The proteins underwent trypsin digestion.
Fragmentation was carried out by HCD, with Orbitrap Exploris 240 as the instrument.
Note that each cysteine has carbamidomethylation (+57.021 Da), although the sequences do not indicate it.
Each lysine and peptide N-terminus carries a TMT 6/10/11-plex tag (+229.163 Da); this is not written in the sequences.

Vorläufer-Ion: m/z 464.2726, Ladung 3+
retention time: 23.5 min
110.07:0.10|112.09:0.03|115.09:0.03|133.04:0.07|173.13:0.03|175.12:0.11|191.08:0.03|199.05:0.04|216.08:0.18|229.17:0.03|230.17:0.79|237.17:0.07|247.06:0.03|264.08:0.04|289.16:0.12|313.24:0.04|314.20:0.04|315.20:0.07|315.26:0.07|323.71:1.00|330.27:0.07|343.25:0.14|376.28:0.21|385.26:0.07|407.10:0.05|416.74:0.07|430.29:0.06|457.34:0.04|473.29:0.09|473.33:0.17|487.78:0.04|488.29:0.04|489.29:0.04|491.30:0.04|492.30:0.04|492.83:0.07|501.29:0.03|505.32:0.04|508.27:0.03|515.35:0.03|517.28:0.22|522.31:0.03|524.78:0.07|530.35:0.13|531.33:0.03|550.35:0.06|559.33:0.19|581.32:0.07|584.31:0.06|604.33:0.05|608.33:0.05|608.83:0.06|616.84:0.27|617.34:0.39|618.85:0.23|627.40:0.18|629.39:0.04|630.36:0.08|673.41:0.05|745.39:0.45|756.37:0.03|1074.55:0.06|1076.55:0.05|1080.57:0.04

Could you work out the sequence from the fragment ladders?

The 3+ precursor at m/z 464.2726 corresponds to a neutral mass of 1389.796 Da.

For the b series, read from the N-terminus and start from a proton (1.007):
b1 343.25: +342.24 = L/I with the terminal +229.16
b2 430.29: +87.04 = S
b3 559.33: +129.04 = E
b4 630.36: +71.03 = A
b5 745.39: +115.03 = D
Delta mass, final b ion to full peptide (MH+ minus water): 627.40 = residues left unassigned

That gives LSEAD[627.40 Da]; these steps do not settle the rest. Read L as L or I.

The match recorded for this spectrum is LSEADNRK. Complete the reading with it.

NRK(tmt) accounts for the 627.40 gap (calc. 627.402).
Peptide mass: 1389.798 Da (calculated).

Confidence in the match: almost certain, 99%
Peak identities:
- 376.28: y1+
- 323.71: y3++
- 416.74: y5++
- 524.78: y7++
- 343.25: b1+
- 430.29: b2+
- 559.33: b3+
- 630.36: b4+
- 745.39: b5+
- 508.27: b7++
- 515.35: y2-NH3+
- 629.39: y3-NH3+
- 315.20: y3-NH3++
- 315.26: a1+
- 531.33: a3+
- 112.09: Imm-R-NH3
- 230.17: cleaved tag